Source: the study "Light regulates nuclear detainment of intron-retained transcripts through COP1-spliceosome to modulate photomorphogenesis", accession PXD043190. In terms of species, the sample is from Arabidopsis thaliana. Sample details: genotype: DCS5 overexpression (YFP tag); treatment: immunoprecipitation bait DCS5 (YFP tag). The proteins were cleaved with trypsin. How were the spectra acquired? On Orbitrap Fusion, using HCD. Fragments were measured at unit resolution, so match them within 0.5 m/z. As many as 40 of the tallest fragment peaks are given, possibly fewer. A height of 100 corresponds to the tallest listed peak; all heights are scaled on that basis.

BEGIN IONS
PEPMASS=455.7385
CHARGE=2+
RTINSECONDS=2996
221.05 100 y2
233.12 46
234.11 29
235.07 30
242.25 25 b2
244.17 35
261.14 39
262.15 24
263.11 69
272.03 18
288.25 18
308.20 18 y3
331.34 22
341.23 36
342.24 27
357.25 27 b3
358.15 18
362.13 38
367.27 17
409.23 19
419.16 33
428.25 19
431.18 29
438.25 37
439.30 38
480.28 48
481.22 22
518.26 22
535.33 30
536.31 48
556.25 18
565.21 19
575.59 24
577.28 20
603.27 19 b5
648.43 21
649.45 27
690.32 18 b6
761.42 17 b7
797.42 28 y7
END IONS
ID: LKDFVSAM
Reliability: confident, 99%
PTMs: none
Monoisotopic mass: 909.4630 Da
Error: -0.6 ppm
Matched intensity: 21%
Backbone bonds with an ion: 6 of 7
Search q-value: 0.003
Peptide ends: one end was not made by the enzyme